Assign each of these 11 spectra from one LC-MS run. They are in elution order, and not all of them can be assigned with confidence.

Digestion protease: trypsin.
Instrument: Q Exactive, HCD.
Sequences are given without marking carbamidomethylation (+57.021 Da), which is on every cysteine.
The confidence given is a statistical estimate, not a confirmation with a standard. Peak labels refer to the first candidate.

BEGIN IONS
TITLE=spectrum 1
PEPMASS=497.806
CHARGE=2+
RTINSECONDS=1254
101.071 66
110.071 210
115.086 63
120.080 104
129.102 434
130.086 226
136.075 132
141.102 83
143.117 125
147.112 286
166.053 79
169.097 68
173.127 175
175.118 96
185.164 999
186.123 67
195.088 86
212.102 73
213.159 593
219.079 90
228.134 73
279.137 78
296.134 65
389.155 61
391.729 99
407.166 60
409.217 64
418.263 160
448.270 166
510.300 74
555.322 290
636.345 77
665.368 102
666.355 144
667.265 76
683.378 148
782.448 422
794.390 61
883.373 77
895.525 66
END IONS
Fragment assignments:
| m/z | ion |
|---|---|
| 101.071 | imm(Q) |
| 110.071 | imm(H) |
| 129.102 | y1-H2O+ |
| 130.086 | y1-NH3+ |
| 147.112 | y1+ |
| 185.164 | a2+ |
| 195.088 | internal HG |
| 213.159 | b2+ |
| 228.134 | internal VQ |
| 296.134 | internal HGT |
| 391.729 | y7++ |
| 409.217 | internal HGTL |
| 418.263 | y4+ |
| 448.270 | y8++ |
| 555.322 | y5+ |
| 665.368 | y6-H2O+ |
| 666.355 | y6-NH3+ |
| 683.378 | y6+ |
| 782.448 | y7+ |
| 895.525 | y8+ |
Sequences that fit:
  VLVQHGTLK, probability 99%

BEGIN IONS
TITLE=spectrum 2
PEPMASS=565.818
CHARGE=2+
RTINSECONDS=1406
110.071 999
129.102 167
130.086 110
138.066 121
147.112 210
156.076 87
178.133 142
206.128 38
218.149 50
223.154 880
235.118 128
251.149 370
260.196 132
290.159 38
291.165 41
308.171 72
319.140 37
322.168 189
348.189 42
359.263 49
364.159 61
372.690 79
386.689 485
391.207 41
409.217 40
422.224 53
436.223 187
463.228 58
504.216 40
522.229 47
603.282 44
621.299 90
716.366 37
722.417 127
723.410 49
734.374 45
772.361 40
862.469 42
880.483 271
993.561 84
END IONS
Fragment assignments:
| m/z | ion |
|---|---|
| 110.071 | imm(H) |
| 129.102 | y1-H2O+ |
| 130.086 | y1-NH3+ |
| 147.112 | y1+ |
| 223.154 | a2+ |
| 235.118 | internal PH |
| 251.149 | b2+ |
| 260.196 | y2+ |
| 290.159 | b3-H2O+ |
| 308.171 | b3+ |
| 322.168 | b6++ |
| 359.263 | y3+ |
| 364.159 | internal PHE |
| 386.689 | b7++ |
| 391.207 | b4-H2O+ |
| 409.217 | b4+ |
| 436.223 | b8++ |
| 463.228 | internal PHEV |
| 722.417 | y6+ |
| 772.361 | b7+ |
| 862.469 | y8-H2O+ |
| 880.483 | y8+ |
| 993.561 | y9+ |
Sequences that fit:
  HIGTPHEVLK, probability 99%

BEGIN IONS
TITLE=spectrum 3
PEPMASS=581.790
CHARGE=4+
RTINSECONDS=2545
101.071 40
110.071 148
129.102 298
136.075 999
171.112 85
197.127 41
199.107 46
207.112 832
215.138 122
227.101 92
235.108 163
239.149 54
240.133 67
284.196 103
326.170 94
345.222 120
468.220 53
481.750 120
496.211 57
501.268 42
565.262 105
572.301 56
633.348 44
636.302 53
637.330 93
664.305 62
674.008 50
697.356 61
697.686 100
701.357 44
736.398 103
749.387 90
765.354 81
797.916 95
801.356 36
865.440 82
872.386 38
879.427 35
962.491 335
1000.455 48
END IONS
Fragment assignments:
| m/z | ion |
|---|---|
| 101.071 | imm(Q) |
| 110.071 | imm(H) |
| 136.075 | imm(Y) |
| 199.107 | internal PE-CO |
| 207.112 | a2+ |
| 227.101 | internal PE |
| 235.108 | b2+ |
| 326.170 | internal PEV |
| 345.222 | y3+ |
| 481.750 | y8++ |
| 633.348 | internal PHAAQK |
| 637.330 | y5+ |
| 697.356 | y19+++ |
| 697.686 | y19+++ 13C |
| 736.398 | y6+ |
| 749.387 | y13++ |
| 797.916 | y14++ |
| 865.440 | y7+ |
| 962.491 | y8+ |
Sequences that fit:
  AYAGTEHPHAAQKPEVYELRG, probability 90%

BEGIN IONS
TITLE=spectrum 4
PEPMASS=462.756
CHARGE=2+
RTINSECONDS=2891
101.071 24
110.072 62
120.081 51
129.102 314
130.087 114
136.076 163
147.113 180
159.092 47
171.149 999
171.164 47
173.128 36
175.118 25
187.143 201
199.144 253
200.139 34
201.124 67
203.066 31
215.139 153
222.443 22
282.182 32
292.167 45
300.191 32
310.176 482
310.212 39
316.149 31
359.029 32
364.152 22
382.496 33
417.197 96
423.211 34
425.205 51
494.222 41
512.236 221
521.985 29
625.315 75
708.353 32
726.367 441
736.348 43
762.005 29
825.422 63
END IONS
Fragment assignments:
| m/z | ion |
|---|---|
| 129.102 | y1-H2O+ |
| 130.087 | y1-NH3+ |
| 136.076 | imm(Y) |
| 147.113 | y1+ |
| 171.149 | a2+ |
| 173.128 | internal VT-CO |
| 187.143 | internal TL-CO |
| 199.144 | b2+ |
| 201.124 | internal VT |
| 203.066 | internal SD |
| 215.139 | internal TL |
| 282.182 | b3-H2O+ |
| 292.167 | y2-H2O+ |
| 300.191 | b3+ |
| 310.176 | y2+ |
| 316.149 | internal LSD |
| 417.197 | internal TLSD |
| 425.205 | y3+ |
| 494.222 | y4-H2O+ |
| 512.236 | y4+ |
| 625.315 | y5+ |
| 708.353 | y6-H2O+ |
| 726.367 | y6+ |
Sequences that fit:
  VVTLSDYK, probability 99%

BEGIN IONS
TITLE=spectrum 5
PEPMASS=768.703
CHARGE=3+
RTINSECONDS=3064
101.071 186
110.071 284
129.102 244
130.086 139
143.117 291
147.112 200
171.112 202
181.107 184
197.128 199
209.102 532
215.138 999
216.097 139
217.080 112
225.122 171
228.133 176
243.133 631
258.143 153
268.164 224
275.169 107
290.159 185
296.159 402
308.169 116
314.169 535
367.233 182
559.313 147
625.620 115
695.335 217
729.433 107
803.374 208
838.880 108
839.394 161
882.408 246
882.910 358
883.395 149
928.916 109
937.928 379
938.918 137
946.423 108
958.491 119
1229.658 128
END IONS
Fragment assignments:
| m/z | ion |
|---|---|
| 101.071 | imm(Q) |
| 129.102 | y1-H2O+ |
| 130.086 | y1-NH3+ |
| 143.117 | internal AV-CO |
| 147.112 | y1+ |
| 171.112 | internal AV |
| 215.138 | a2+ |
| 216.097 | internal QS |
| 217.080 | internal TD |
| 225.122 | b2-H2O+ |
| 228.133 | internal VQ |
| 243.133 | b2+ |
| 258.143 | y2-NH3+ |
| 275.169 | y2+ |
| 296.159 | b3-H2O+ |
| 314.169 | b3+ |
| 695.335 | y12++ |
| 729.433 | y6+ |
| 803.374 | y14++ |
| 838.880 | y15++ |
| 882.408 | y16++ |
| 882.910 | y16++ 13C |
| 937.928 | y17-NH3++ |
| 946.423 | y17++ |
| 958.491 | y8+ |
Sequences that fit:
  ELAVQSATDTNTDNDRANLQK, probability 99%

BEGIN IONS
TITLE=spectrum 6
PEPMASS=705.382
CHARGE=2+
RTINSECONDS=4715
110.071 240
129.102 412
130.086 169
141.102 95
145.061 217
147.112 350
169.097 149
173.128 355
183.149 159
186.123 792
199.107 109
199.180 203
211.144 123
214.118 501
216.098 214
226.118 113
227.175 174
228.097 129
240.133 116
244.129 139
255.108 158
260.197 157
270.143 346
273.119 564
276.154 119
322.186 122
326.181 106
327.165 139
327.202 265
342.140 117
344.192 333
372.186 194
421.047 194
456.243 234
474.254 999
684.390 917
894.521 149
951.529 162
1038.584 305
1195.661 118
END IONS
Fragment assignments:
| m/z | ion |
|---|---|
| 129.102 | y1-H2O+ |
| 130.086 | y1-NH3+ |
| 145.061 | b2+ |
| 147.112 | y1+ |
| 183.149 | internal PI-CO |
| 199.107 | internal PT |
| 211.144 | internal PI |
| 216.098 | b3+ |
| 226.118 | internal GVS-H2O |
| 244.129 | internal GVS |
| 255.108 | b4-H2O+ |
| 273.119 | b4+ |
| 276.154 | y2+ |
| 344.192 | a5+ |
| 372.186 | b5+ |
| 456.243 | y4-H2O+ |
| 474.254 | y4+ |
| 684.390 | y6+ |
| 894.521 | y8+ |
| 1038.584 | y10+ |
Sequences that fit:
  SGAGVSGPIPLPTEK, probability 99%

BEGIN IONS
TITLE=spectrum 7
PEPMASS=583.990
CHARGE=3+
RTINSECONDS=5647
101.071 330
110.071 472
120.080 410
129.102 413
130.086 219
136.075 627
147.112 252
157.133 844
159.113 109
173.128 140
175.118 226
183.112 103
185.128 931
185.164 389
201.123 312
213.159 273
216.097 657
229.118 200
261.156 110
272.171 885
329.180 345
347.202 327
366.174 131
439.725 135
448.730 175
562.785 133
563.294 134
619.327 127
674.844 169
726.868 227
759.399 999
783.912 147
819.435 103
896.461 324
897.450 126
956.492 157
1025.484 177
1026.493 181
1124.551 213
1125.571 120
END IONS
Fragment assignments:
| m/z | ion |
|---|---|
| 101.071 | imm(Q) |
| 110.071 | imm(H) |
| 157.133 | a2+ |
| 173.128 | internal IS-CO |
| 175.118 | y1+ |
| 183.112 | internal IS-H2O |
| 185.128 | b2+ |
| 185.164 | internal IV-CO |
| 201.123 | internal IS |
| 213.159 | internal IV |
| 216.097 | internal SQ |
| 229.118 | internal VE |
| 329.180 | internal ISQ |
| 347.202 | y3+ |
| 366.174 | internal VEH |
| 439.725 | y8-H2O++ |
| 448.730 | y8++ |
| 562.785 | y10++ |
| 619.327 | y11++ |
| 674.844 | y12-NH3++ |
| 726.868 | y13++ |
| 759.399 | y7+ |
| 896.461 | y8+ |
| 1025.484 | y9+ |
| 1026.493 | y9+ 13C |
| 1124.551 | y10+ |
Sequences that fit:
  IAISQIVEHPSLDATR, probability 99%

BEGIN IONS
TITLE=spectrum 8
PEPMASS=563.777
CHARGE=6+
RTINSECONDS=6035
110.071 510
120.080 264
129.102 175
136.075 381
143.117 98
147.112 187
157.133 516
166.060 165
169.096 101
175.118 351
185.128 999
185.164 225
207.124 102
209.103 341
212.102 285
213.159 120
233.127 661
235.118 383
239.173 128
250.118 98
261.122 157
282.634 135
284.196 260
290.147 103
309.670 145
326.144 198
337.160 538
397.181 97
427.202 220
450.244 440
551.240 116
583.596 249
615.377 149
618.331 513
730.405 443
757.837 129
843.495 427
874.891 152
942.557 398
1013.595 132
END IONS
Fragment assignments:
| m/z | ion |
|---|---|
| 110.071 | imm(H) |
| 136.075 | imm(Y) |
| 175.118 | y1+ |
| 209.103 | b2+ |
| 282.634 | y4++ |
| 290.147 | y2+ |
| 309.670 | b6++ |
| 326.144 | internal PNN |
| 337.160 | b3+ |
| 397.181 | internal PNNA |
| 427.202 | y3+ |
| 450.244 | b4+ |
| 583.596 | y14+++ |
| 618.331 | b6+ |
| 757.837 | y12++ |
| 874.891 | y14++ |
Sequences that fit:
  AHQLPALPYPNNALEPHIDETTM[Oxidation]MIHHDR, probability 45%
  AHQLPALPYPNNALEPHIDETTMM[Oxidation]IHHDR, probability 40%
Positional isomers that this scan does not fully resolve.

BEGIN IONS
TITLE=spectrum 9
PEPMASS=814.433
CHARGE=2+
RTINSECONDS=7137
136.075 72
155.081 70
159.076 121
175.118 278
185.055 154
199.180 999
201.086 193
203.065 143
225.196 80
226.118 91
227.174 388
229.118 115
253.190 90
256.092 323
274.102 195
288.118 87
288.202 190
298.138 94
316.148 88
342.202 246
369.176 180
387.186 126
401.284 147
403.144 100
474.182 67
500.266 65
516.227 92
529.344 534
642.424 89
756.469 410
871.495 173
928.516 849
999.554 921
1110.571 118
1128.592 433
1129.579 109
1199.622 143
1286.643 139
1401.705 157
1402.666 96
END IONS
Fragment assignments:
| m/z | ion |
|---|---|
| 159.076 | internal SA |
| 175.118 | y1+ |
| 185.055 | internal DS-H2O |
| 199.180 | a2+ |
| 201.086 | internal AE |
| 203.065 | internal DS |
| 227.174 | b2+ |
| 229.118 | internal LD |
| 256.092 | internal DSA-H2O |
| 274.102 | internal DSA |
| 288.118 | internal SAE |
| 288.202 | y2+ |
| 298.138 | internal LDS-H2O |
| 316.148 | internal LDS |
| 342.202 | b3+ |
| 387.186 | internal LDSA |
| 401.284 | y3+ |
| 403.144 | internal DSAE |
| 500.266 | b5+ |
| 529.344 | y5+ |
| 642.424 | y6+ |
| 756.469 | y7+ |
| 871.495 | y8+ |
| 928.516 | y9+ |
| 999.554 | y10+ |
| 1110.571 | y11-H2O+ |
| 1128.592 | y11+ |
| 1199.622 | y12+ |
| 1401.705 | y14+ |
Sequences that fit:
  LLDSAEAGDNIGALLR, probability 99%

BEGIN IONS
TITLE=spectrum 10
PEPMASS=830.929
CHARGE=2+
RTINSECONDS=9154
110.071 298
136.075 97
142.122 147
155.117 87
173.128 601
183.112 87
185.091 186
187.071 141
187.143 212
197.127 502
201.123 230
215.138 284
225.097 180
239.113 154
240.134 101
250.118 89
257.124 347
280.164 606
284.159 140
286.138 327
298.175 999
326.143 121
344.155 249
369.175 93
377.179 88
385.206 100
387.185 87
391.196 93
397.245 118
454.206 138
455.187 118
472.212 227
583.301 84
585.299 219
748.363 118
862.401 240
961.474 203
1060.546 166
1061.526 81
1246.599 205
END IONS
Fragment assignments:
| m/z | ion |
|---|---|
| 110.071 | imm(H) |
| 136.075 | imm(Y) |
| 173.128 | internal TV-CO |
| 183.112 | internal TV-H2O |
| 187.071 | internal GE |
| 187.143 | a2+ |
| 197.127 | b2-H2O+ |
| 201.123 | internal TV |
| 215.138 | b2+ |
| 225.097 | internal SH |
| 239.113 | y2-H2O+ |
| 257.124 | y2+ |
| 286.138 | internal VGE |
| 298.175 | b3-H2O+ |
| 326.143 | y3-H2O+ |
| 344.155 | y3+ |
| 377.179 | internal VNY |
| 385.206 | internal VGEV |
| 387.185 | internal TVGE |
| 391.196 | internal NYI |
| 397.245 | b4-H2O+ |
| 454.206 | y4-H2O+ |
| 455.187 | y4-NH3+ |
| 472.212 | y4+ |
| 583.301 | b6-H2O+ |
| 585.299 | y5+ |
| 748.363 | y6+ |
| 862.401 | y7+ |
| 961.474 | y8+ |
| 1060.546 | y9+ |
| 1246.599 | y11+ |
Sequences that fit:
  ITTVGEVVNYIQSHT, probability 99%

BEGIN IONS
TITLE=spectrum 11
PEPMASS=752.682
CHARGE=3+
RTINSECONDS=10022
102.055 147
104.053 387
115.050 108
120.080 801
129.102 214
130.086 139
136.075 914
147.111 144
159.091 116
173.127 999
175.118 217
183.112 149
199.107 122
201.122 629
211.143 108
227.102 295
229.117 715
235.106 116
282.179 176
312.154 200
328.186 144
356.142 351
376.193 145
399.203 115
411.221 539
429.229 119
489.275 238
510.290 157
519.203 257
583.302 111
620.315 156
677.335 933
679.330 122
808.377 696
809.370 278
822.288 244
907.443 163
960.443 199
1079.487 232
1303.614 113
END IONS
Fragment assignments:
| m/z | ion |
|---|---|
| 102.055 | imm(E) |
| 104.053 | imm(M) |
| 136.075 | imm(Y) |
| 175.118 | y1+ |
| 199.107 | internal PE-CO |
| 201.122 | a2+ |
| 227.102 | internal PE |
| 229.117 | b2+ |
| 328.186 | b3+ |
| 356.142 | internal PEE |
| 376.193 | y3+ |
| 411.221 | b4-H2O+ |
| 429.229 | b4+ |
| 489.275 | y4+ |
| 510.290 | b5-H2O+ |
| 519.203 | internal PEEY |
| 620.315 | y5+ |
| 677.335 | y6+ |
| 808.377 | y7+ |
| 907.443 | y8+ |
| 1079.487 | y10+ |
Sequences that fit:
  VEVTVPEEYMGDVMGMLNSR, probability 99%